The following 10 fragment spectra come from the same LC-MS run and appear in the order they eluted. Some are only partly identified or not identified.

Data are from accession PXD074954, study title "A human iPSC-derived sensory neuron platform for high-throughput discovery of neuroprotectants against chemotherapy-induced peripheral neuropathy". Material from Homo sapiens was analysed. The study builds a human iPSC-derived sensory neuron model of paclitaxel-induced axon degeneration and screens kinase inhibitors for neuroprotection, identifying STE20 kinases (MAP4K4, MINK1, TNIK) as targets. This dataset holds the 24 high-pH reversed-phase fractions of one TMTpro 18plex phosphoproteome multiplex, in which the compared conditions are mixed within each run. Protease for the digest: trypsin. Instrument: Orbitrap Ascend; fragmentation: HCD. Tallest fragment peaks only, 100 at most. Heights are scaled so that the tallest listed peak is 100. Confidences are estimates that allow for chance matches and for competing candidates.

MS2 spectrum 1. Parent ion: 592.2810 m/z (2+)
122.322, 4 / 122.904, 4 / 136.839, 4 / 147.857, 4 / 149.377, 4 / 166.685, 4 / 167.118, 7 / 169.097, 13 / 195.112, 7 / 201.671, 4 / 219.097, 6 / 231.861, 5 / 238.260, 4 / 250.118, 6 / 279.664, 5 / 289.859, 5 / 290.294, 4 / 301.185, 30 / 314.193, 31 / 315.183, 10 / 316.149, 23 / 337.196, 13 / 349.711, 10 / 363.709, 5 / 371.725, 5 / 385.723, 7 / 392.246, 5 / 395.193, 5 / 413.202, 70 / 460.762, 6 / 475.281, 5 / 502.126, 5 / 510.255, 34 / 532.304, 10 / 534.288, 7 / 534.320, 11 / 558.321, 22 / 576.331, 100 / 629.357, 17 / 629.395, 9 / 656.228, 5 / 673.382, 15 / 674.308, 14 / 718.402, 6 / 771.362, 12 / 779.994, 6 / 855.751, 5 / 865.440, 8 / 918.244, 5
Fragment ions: b3-H3PO4 at 576.331; y4 at 413.202; y5 at 510.255; y3 at 316.149; b4-H3PO4 at 673.382; b3 at 674.308; int. PA at 169.097; b4 at 771.362; int. PP at 195.112; int. PP-CO at 167.118; y2 at 219.097; b1 at 392.246; b2-H3PO4 at 475.281; y4-H2O at 395.193
Ranking:
1. (+304.21)-ST(+79.97)TPPPAE - 65%
2. (+304.21)-STT(+79.97)PPPAE - 30%
Positional isomers that this scan does not fully resolve.
Source protein: Ras GTPase-activating protein-binding protein 2 (G3BP2, Q9UN86) | Observed mass: 1182.547 Da

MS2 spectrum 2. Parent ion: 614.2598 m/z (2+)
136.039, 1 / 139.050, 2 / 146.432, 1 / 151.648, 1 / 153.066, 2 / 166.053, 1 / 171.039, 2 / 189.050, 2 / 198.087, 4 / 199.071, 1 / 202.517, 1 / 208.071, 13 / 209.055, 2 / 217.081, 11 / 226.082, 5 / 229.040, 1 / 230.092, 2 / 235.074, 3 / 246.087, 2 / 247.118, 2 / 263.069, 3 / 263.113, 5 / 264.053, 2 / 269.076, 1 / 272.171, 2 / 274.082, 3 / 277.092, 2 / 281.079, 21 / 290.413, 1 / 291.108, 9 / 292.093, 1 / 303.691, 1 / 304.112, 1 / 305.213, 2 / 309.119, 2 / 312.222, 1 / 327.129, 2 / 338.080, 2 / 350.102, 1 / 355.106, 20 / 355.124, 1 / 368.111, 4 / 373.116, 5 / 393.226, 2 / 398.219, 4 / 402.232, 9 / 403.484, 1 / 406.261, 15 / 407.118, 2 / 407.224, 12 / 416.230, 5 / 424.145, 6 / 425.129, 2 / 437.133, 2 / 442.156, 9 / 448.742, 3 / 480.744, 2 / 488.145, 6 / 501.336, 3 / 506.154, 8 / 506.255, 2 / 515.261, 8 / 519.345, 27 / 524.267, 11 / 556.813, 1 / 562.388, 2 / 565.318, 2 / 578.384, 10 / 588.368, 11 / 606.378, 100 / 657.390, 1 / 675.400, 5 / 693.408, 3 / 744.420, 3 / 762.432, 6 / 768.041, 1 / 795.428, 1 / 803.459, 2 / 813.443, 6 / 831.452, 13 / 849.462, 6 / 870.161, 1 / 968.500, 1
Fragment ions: b3 at 606.378; b2 at 519.345; y2 at 281.079; b1 at 406.261; y2-CH4SO at 217.081; b3-H2O at 588.368; a3 at 578.384; b5-H3PO4 at 762.432; b6-H3PO4 at 849.462; b4-H2O at 675.400; y3 at 368.111; b4 at 693.408; int. SM(+15.99) at 235.074; b2-H2O at 501.336; y2-H2O at 263.069; y4-H3PO4 at 437.133; tag ion at 305.213; y3-CH4SO at 304.112; y3-H2O at 350.102
Ranking:
1. (+304.21)-TLSSS(+79.97)SM(+15.99)D - 80%
2. (+304.21)-TLSSSS(+79.97)M(+15.99)D - 10%
Positional isomers that this scan does not fully resolve.
Source protein: Kinesin light chain 2 (KLC2, Q9H0B6) | Observed mass: 1226.505 Da

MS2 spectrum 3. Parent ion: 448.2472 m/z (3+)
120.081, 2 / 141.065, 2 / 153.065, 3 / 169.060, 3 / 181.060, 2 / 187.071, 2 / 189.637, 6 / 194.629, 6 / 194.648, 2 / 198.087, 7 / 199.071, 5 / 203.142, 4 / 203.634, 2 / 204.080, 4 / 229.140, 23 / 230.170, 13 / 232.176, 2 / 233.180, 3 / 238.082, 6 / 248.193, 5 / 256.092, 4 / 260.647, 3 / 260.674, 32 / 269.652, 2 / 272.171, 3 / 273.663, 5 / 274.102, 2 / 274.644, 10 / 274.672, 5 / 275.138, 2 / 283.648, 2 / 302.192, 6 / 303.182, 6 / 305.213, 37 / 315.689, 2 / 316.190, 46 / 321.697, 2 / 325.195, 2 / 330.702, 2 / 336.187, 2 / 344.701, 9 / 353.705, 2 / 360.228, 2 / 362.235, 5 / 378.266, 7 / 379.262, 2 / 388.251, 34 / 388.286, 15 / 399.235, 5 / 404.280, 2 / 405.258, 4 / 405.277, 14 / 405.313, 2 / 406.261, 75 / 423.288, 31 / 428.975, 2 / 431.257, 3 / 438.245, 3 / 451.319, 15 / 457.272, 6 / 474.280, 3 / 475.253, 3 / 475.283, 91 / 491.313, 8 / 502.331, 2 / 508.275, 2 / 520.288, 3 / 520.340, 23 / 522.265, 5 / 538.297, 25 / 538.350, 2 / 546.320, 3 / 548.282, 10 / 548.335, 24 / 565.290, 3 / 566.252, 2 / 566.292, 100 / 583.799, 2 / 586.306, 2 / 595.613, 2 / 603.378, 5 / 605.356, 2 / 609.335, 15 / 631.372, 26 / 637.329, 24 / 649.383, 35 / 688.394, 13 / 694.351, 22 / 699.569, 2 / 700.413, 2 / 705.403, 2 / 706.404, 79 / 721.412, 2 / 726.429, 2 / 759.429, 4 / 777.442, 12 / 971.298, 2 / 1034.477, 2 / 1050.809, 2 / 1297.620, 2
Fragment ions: b2 at 566.292; y4 at 706.404; b1 at 406.261; y3-H2O++ at 316.190; tag ion at 305.213; y3 at 649.383; y2++ at 260.674; y3-H2O at 631.372; a2 at 538.297; b3 at 637.329; y2 at 520.340; b4 at 694.351; a3 at 609.335; y1 at 451.319; y4-H2O at 688.394; y5 at 777.442; b2-H2O at 548.282; y4-H2O++ at 344.701; a1 at 378.266; int. GES(-18.01)-H2O at 238.082; int. ES(-18.01) at 199.071; y5-H2O at 759.429; int. GES(-18.01) at 256.092; int. GE-H2O at 169.060; int. GE at 187.071; y2-H2O at 502.331; y4++ at 353.705; int. ES(-18.01)-H2O at 181.060; y3++ at 325.195
Ranking:
1. (+304.21)-TC(+57.02)AGES(-18.01)K(+304.21) - 90%
Chemical formula: C44[13C]14H97N11[15N]4O18S | Source protein: Supervillin (SVIL, O95425) | Observed mass: 1341.720 Da

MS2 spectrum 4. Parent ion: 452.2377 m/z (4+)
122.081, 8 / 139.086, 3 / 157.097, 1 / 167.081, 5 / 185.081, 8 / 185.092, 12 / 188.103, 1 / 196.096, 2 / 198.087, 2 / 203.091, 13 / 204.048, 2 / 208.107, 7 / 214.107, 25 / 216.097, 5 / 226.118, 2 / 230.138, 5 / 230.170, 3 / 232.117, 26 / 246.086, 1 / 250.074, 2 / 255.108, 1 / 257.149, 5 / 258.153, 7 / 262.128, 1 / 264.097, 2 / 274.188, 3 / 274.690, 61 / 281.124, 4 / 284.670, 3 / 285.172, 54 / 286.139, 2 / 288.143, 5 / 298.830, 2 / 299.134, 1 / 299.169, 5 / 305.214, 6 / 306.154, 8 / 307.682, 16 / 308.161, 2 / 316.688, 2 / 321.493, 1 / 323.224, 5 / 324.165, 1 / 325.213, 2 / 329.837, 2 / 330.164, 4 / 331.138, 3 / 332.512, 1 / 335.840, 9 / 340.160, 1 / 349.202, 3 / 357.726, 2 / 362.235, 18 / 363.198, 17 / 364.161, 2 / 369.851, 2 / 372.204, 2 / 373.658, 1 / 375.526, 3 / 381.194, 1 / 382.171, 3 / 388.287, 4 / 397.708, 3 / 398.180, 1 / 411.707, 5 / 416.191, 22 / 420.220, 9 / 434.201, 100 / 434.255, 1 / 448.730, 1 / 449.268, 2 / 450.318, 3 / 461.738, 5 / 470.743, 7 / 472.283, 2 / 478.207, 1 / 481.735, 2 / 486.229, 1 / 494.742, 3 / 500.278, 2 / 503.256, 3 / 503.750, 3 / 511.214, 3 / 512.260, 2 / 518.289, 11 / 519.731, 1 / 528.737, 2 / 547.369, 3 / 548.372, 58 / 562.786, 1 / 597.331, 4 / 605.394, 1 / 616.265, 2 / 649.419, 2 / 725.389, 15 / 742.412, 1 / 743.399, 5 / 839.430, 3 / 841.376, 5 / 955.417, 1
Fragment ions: y2++ at 274.690; y2 at 548.372; b1 at 362.235; b3-H3PO4 at 518.289; tag ion at 305.214; b5 at 841.376; b5-H3PO4 at 743.399; y3 at 649.419; y3++ at 325.213; b2 at 449.268; b3 at 616.265; b6 at 955.417; int. PQN at 340.160
Ranking:
1. (+304.21)-GSS(+79.97)PQNTTTPK(+304.21) - 98%
Chemical formula: C61[13C]14H127N16[15N]4O28P | Source protein: Inverted formin-2 (INF2, Q27J81) | Observed mass: 1804.922 Da

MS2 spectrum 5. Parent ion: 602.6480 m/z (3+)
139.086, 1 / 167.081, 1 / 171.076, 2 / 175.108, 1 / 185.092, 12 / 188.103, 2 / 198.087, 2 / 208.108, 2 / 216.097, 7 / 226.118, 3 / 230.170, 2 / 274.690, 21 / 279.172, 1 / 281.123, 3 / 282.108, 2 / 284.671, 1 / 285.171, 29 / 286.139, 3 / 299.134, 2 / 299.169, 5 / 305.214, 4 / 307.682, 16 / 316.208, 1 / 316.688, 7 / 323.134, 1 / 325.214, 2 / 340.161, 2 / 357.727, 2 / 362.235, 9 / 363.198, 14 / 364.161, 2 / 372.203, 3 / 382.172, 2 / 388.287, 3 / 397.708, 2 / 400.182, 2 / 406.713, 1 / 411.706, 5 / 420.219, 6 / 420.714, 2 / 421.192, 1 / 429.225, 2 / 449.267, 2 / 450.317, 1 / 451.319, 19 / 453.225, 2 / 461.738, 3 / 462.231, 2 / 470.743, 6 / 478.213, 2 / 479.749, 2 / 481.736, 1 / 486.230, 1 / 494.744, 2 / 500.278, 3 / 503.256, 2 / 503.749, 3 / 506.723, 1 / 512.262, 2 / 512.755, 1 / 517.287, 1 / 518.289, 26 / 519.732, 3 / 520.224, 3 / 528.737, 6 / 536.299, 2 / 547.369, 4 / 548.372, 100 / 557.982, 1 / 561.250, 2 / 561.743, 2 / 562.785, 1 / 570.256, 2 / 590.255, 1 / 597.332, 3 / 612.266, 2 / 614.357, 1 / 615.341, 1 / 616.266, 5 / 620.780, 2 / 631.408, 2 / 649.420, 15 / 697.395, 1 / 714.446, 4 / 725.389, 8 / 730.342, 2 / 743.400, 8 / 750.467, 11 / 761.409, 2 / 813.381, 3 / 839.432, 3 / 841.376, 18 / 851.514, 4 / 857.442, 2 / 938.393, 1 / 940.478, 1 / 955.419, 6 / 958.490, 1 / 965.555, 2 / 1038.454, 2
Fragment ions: y2 at 548.372; b3-H3PO4 at 518.289; y2++ at 274.690; y1 at 451.319; b5 at 841.376; y3 at 649.420; y4 at 750.467; b1 at 362.235; b5-H3PO4 at 743.400; int. NT at 216.097; b6 at 955.419; b3 at 616.266; y5 at 851.514; tag ion at 305.214; int. PQ at 226.118; a5 at 813.381; b6-H3PO4 at 857.442; int. NT-H2O at 198.087; b2 at 449.267; b7-H2O at 1038.454; int. PQN at 340.161; y3++ at 325.214; y9+++ at 453.225; y3-H2O at 631.408; int. NT-CO at 188.103; y6 at 965.555; b4-H3PO4 at 615.341; y3-H2O++ at 316.208; b6-NH3 at 938.393; b7-H3PO4 at 958.490
Ranking:
1. (+304.21)-GSS(+79.97)PQNTTTPK(+304.21) - 98%
Chemical formula: C61[13C]14H127N16[15N]4O28P | Source protein: Inverted formin-2 (INF2, Q27J81) | Observed mass: 1804.922 Da

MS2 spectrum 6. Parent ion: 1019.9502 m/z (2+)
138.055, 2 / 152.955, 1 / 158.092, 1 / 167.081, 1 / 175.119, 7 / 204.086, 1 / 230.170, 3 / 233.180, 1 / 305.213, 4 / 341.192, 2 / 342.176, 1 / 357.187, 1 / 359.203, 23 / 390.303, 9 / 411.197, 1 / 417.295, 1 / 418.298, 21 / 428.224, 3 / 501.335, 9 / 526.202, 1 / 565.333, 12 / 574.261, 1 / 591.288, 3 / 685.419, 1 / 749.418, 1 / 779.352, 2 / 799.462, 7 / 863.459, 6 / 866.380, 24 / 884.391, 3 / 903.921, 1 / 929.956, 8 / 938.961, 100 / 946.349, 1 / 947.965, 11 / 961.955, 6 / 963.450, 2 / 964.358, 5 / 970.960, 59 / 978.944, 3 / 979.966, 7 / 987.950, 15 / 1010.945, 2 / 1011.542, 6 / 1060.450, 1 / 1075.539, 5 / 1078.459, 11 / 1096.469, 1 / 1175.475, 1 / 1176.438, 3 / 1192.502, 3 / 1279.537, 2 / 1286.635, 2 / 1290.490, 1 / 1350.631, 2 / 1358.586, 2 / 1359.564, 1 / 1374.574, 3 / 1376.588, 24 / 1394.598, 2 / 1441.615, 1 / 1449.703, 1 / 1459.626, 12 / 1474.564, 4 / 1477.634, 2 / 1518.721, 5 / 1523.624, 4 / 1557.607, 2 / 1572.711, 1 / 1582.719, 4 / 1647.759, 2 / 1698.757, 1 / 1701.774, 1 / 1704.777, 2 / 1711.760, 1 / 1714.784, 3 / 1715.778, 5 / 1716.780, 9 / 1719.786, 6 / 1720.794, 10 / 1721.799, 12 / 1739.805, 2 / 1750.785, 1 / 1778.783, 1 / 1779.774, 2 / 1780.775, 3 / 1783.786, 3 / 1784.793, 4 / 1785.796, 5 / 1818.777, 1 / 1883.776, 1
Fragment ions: prec-H3PO4++ at 970.960; y8-H3PO4 at 866.380; y13-H3PO4 at 1376.588; y3 at 359.203; b1 at 418.298; prec-CH4SO++ at 987.950; b2 at 565.333; y10-H3PO4 at 1078.459; b2-CH4SO at 501.335; a1 at 390.303; b5-CH4SO at 799.462; y1 at 175.119; b7-CH4SO at 1011.542; b5 at 863.459; y8 at 964.358; b7 at 1075.539; y14-H3PO4 at 1523.624; tag ion at 305.213; y13 at 1474.564; b12-H3PO4 at 1582.719; y5-H3PO4 at 591.288; y4-H3PO4 at 428.224; y10 at 1176.438; y11-H3PO4 at 1192.502; y7-H3PO4 at 779.352; y12-H3PO4 at 1279.537; prec-H2O++ at 1010.945; y3-H2O at 341.192; b10 at 1350.631; b10-CH4SO at 1286.635; y14-CH4SO at 1557.607; y3-NH3 at 342.176; y11 at 1290.490; b4 at 749.418; b4-CH4SO at 685.419; b11-CH4SO at 1449.703; y4 at 526.202; y1-NH3 at 158.092; y8-H2O at 946.349
Ranking:
1. (+304.21)-LM(+15.99)PSNPDSGMYS(+79.97)PSR - 99%
Chemical formula: C76[13C]7H133N20[15N]2O31PS2 | Source protein: AT-rich interactive domain-containing protein 1A (ARID1A, O14497) | Observed mass: 2037.886 Da

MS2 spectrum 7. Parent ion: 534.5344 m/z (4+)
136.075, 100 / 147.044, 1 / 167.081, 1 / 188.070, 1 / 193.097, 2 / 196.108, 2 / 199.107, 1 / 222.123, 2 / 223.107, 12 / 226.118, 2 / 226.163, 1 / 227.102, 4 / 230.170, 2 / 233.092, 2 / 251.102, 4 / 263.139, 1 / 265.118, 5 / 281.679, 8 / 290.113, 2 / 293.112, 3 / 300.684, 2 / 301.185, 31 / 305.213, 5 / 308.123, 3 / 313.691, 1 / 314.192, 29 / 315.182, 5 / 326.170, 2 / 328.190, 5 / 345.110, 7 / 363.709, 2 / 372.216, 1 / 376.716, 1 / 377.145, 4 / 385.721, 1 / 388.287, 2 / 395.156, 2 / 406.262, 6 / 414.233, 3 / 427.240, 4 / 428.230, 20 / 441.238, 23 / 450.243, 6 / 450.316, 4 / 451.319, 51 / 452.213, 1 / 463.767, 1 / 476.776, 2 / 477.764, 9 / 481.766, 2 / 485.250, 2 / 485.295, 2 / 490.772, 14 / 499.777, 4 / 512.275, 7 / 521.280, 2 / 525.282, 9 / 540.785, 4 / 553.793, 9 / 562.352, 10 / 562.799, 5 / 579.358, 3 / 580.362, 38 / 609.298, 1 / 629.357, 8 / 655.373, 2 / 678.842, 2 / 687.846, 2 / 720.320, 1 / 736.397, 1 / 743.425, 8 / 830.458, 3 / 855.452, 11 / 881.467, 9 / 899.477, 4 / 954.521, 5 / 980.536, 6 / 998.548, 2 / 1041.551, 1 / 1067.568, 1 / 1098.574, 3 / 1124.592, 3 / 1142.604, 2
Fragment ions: immonium Y at 136.075; y1 at 451.319; y2 at 580.362; int. YS-CO at 223.107; y2-H2O at 562.352; b6-H2O at 881.467; y3 at 743.425; y2-H2O++ at 281.679; b1 at 406.262; b7-H2O at 980.536; tag ion at 305.213; int. YE-CO at 265.118; int. YS at 251.102; int. PE at 227.102; b6 at 899.477; int. YE at 293.112; int. SGY at 308.123; b9-H2O at 1124.592; y4 at 830.458; int. PEV at 326.170; b4-H2O at 655.373; int. SGYS at 395.156; int. SGY-H2O at 290.113; int. YS-H2O at 233.092; b9 at 1142.604; b7 at 998.548; int. PE-CO at 199.107; y1++ at 226.163; b8-H2O at 1067.568; y3++ at 372.216; int. S(-18.01)P at 167.081
Ranking:
1. (+304.21)-TTS(-18.01)PPEVSGYSYEK(+304.21) - 55%
2. (+304.21)-TT(-18.01)SPPEVSGYSYEK(+304.21) - 30%
Positional isomers that this scan does not fully resolve.
Source protein: Microtubule-associated protein 1B (MAP1B, P46821) | Observed mass: 2134.108 Da

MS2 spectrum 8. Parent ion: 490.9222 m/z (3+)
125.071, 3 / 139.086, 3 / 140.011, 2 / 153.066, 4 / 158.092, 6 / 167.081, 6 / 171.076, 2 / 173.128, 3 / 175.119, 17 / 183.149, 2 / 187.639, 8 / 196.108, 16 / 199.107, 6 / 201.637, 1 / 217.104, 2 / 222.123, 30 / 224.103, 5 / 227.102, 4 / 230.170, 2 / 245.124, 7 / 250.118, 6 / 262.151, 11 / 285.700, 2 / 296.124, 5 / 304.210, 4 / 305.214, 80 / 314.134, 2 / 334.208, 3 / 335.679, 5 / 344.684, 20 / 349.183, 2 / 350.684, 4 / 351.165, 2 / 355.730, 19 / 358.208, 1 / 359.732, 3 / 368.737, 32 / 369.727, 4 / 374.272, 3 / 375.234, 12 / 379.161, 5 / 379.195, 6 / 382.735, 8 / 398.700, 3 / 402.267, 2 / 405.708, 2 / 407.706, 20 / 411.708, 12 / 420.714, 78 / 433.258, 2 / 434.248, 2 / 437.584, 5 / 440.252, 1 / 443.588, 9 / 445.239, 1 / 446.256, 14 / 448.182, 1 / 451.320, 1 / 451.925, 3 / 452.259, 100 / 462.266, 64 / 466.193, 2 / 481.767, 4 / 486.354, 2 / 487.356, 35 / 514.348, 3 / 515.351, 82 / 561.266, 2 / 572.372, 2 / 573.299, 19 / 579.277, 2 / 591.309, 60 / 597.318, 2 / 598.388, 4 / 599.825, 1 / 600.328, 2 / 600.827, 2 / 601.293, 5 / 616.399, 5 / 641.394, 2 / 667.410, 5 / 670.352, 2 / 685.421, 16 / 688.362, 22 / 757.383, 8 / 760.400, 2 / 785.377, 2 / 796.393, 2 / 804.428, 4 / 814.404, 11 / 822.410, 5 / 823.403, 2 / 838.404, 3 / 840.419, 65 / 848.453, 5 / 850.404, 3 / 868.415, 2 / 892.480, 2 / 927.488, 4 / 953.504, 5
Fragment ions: b2 at 515.351; tag ion at 305.214; y4 at 462.266; y5 at 591.309; a2 at 487.356; y6 at 688.362; y6++ at 344.684; y5-H2O at 573.299; y1 at 175.119; b4-H3PO4 at 685.421; y3 at 375.234; y2 at 262.151; y7-H3PO4 at 757.383; y2-NH3 at 245.124; y7-H3PO4++ at 379.195; y1-NH3 at 158.092; b3 at 616.399; int. PES-H2O at 296.124; y6-H2O++ at 335.679; b3-H2O at 598.388; a1 at 374.272; b1 at 402.267; int. PES at 314.134; y6-H2O at 670.352; y4-NH3 at 445.239; y3-NH3 at 358.208
Ranking:
1. (+304.21)-PLTS(+79.97)PESLSR - 99%
Chemical formula: C54[13C]7H105N14[15N]2O23P | Source protein: Large proline-rich protein BAG6 (BAG6, P46379) | Observed mass: 1469.745 Da

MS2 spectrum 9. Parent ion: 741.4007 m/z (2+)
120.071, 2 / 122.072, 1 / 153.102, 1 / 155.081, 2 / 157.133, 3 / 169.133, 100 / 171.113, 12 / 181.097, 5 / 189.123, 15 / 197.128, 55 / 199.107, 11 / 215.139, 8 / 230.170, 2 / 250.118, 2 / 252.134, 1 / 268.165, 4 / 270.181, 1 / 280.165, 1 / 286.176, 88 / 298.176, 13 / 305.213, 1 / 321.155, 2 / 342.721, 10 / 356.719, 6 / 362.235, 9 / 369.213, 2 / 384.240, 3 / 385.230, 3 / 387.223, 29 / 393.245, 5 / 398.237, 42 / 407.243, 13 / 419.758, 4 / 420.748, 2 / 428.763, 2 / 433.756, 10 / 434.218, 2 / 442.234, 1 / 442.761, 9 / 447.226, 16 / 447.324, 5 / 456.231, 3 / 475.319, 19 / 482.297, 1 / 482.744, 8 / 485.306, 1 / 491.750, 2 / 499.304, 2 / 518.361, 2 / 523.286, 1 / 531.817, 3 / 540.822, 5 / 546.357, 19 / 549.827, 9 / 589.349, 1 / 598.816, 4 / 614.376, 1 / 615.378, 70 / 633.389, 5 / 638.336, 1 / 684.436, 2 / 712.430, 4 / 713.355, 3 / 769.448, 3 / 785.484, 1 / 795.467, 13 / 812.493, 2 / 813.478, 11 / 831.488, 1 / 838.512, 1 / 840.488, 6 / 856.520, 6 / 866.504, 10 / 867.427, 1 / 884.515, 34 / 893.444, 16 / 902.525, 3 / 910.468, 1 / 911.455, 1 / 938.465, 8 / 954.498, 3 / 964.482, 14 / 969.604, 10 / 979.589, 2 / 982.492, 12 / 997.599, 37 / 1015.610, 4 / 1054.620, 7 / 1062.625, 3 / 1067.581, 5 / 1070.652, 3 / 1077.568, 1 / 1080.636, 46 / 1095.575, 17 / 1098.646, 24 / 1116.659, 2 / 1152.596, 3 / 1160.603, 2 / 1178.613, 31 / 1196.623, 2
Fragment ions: int. PV-CO at 169.133; y3 at 286.176; b4-H3PO4 at 615.378; int. PV at 197.128; b8-H3PO4 at 997.599; b7-H3PO4 at 884.515; b9-H2O at 1178.613; y4 at 387.223; b9-H3PO4 at 1098.646; b2 at 475.319; b3 at 546.357; b8 at 1095.575; b6-H2O at 893.444; y2 at 189.123; b7-H2O at 964.482; int. TPV at 298.176; y2-H2O at 171.113; b7 at 982.492; int. PT at 199.107; b6-H3PO4 at 813.478; b1 at 362.235; int. IT at 215.139; a2 at 447.324; a8 at 1067.581; int. PT-H2O at 181.097; b5-H3PO4 at 712.430; y3-H2O at 268.165; b4 at 713.355; a7 at 954.498; y8 at 769.448; y4-H2O at 369.213; b9 at 1196.623; a3 at 518.361; y5-H2O at 482.297; tag ion at 305.213; int. TPV-H2O at 280.165; b6 at 911.455; b8-H2O at 1077.568
Ranking:
1. (+304.21)-GLAS(+79.97)PTAITPVA - 99%
Chemical formula: C57[13C]7H110N13[15N]2O22P | Source protein: Supervillin (SVIL, O95425) | Observed mass: 1480.787 Da

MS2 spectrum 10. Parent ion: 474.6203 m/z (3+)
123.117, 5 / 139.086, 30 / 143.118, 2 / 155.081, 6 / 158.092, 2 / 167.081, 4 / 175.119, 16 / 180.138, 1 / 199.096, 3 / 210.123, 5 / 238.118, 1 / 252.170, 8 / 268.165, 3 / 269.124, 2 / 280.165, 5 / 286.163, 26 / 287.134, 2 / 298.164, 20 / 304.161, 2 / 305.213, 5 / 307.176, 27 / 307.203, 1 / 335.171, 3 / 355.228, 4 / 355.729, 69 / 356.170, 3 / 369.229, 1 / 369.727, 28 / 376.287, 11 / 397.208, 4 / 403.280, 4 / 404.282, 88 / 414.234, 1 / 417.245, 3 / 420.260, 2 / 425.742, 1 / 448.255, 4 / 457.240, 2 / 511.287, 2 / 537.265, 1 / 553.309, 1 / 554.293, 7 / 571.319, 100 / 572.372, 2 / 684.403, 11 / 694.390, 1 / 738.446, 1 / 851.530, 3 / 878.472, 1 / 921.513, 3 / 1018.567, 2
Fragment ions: y5 at 571.319; b1 at 404.282; int. S(-18.01)P-CO at 139.086; y5++ at 286.163; y1 at 175.119; y6 at 684.403; a1 at 376.287; y5-NH3 at 554.293; int. PG at 155.081; int. S(-18.01)PL at 280.165; tag ion at 305.213; int. S(-18.01)P at 167.081; int. PAS(-18.01)PL at 448.255; int. PGLE at 397.208; int. LPG at 268.165; y3 at 417.245; y9 at 921.513; b6 at 851.530; int. PAS(-18.01)P at 335.171; y10 at 1018.567; b3 at 572.372; y2-NH3 at 287.134; y4-NH3 at 457.240; y2 at 304.161; y1-NH3 at 158.092; int. PAS(-18.01) at 238.118; b5 at 738.446; y5-H2O at 553.309; y8++ at 425.742
Ranking:
1. (+304.21)-VPAS(-18.01)PLPGLER - 90%
Chemical formula: C59[13C]7H109N15[15N]2O17 | Source protein: Serine/threonine-protein kinase MARK2 (MARK2, Q7KZI7) | Observed mass: 1420.839 Da